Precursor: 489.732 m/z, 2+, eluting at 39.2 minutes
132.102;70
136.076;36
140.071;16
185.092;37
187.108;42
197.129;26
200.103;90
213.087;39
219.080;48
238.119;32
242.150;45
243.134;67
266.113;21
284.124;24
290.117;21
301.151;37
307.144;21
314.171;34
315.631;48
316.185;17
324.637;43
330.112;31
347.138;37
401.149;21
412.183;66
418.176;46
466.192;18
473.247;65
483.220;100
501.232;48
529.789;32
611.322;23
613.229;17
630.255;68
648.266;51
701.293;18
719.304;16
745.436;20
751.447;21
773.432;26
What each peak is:
132.10: y1
501.23: b5
648.27: b6
719.30: b7
242.15: y2-18
243.13: y2-17
314.17: y3-17
213.09: b2-18
284.12: b3-18
412.18: b4-18
483.22: b5-18
630.26: b6-18
701.29: b7-18
290.12: int AM(ox)A
301.15: int TAQ
347.14: int QAM(ox)
418.18: int AQAM(ox)
Ranking: {"ETAQAM(ox)AQL": "confident, 99%"}
PTMs: oxidation on M6
Chemical formula: C39H67N11O16S
Theoretical neutral mass: 977.4488 Da
Cleavages seen: 4 of 8
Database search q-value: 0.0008
Source protein: Exostosin-2 (EXT2, Q93063)
Protein's organism: Homo sapiens

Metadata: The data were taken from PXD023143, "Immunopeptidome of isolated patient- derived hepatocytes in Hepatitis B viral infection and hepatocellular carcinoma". Taxon: Homo sapiens. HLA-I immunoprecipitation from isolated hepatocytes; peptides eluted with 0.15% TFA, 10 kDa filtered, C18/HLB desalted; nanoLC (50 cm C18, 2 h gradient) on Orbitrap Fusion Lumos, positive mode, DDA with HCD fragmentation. Sample details: extract: HLA-I bound peptides (immunoprecipitation). Enzyme field: none; sample not digested. MS/MS on Orbitrap Fusion Lumos, fragmentation by HCD.